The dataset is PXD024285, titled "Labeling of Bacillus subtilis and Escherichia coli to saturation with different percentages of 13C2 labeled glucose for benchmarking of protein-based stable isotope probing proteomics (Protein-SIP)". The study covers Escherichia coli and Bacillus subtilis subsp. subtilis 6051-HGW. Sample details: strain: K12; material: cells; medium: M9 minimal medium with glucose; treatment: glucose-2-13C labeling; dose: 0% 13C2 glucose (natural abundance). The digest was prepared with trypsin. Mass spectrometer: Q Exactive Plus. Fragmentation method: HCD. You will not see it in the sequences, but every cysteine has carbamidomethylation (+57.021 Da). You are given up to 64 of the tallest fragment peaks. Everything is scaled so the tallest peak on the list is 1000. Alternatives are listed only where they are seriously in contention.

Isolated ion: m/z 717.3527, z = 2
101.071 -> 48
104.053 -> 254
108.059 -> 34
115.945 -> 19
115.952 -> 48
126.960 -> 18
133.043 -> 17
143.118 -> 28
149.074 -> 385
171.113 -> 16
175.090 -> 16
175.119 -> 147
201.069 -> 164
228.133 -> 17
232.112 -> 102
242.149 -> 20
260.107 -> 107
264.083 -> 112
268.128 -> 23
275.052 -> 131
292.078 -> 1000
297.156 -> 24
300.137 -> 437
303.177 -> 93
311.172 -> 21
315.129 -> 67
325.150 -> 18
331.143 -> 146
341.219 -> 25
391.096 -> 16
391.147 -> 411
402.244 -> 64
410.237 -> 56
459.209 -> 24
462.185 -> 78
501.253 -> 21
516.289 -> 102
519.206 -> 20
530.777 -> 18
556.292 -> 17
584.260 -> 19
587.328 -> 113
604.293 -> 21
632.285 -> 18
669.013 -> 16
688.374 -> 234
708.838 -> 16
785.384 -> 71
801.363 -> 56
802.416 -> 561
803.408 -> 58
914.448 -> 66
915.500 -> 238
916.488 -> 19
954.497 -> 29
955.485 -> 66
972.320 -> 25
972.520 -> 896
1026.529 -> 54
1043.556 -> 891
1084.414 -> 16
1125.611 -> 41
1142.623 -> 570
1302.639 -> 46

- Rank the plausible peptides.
  MCVAGLNTANVQR (99%)

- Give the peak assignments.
  immonium Q	101.071
immonium M	104.053
immonium C(cam)	133.043
internal VA-CO	143.118
internal VA	171.113
y1+	175.119
internal LN	228.133
internal CV-CO	232.112
internal AGL	242.149
internal CV	260.107
a2+	264.083
b2+	292.078
y2+	303.177
internal CVA	331.143
internal VAGL	341.219
b3+	391.147
y3+	402.244
b4+	462.185
y4+	516.289
b5+	519.206
y5+	587.328
a6+	604.293
b6+	632.285
y6+	688.374
precursor-NH3++	708.838
y7-NH3+	785.384
y7+	802.416
y8+	915.500
y9-NH3+	955.485
y9+	972.520
y10-NH3+	1026.529
y10+	1043.556
y11-NH3+	1125.611
y11+	1142.623